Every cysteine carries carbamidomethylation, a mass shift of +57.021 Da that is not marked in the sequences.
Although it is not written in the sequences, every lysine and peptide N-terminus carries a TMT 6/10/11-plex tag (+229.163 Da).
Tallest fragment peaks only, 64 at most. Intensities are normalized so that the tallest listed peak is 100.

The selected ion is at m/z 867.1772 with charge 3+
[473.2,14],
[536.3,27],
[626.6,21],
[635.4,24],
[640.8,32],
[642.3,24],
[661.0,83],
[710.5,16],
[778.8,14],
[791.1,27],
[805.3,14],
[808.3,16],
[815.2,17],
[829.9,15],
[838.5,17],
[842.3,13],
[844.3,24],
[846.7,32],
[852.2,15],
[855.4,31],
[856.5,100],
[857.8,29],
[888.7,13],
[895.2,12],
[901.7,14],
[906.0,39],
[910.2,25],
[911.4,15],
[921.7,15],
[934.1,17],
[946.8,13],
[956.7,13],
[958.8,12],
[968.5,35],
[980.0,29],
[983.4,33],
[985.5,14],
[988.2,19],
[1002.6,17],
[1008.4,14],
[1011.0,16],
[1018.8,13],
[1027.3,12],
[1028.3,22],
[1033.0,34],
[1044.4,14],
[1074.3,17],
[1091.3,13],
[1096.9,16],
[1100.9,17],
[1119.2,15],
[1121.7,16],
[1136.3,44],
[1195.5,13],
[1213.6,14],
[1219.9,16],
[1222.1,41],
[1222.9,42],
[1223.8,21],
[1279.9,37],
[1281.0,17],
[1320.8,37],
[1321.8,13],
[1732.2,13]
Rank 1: VALEGLRPTIPPGISPHVCK 99%
Modifications: only the fixed ones
Calculated mass: 2598.5085 Da
Precursor error: +0.5 ppm
Explained intensity: 35%
Cleavages seen: 9 of 19
Protein match: Scaffold protein ILK (ILK, Q13418)
Protein positions: 404-423
Protein's organism: Homo sapiens
Observed mass: 2598.510 Da
Residues whose order the peaks leave open: G5-R7, P8-I10, P11-I14, S15-H17, C19-K20
Fragment matches:
536.3 y2
635.4 y3
640.8 b10^2
642.3 b4
661.0 y10^2
956.7 y6
968.5 b7
980.0 y16^2
983.4 b17^2
1033.0 b18^2
1044.4 y17^2
1100.9 y18^2
1136.3 y19^2
1279.9 b10
1281.0 b10+i
1320.8 y10
1321.8 y10+i

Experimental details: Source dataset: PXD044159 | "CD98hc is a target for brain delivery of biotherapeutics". Derived from Homo sapiens. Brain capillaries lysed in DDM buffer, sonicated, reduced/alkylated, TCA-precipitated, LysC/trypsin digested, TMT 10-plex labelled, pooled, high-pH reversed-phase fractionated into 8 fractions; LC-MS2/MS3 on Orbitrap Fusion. The proteins underwent trypsin digestion. Instrument used: Orbitrap Fusion. Fragmentation used: CID. Low-resolution MS/MS; allow 0.5 m/z on fragment masses.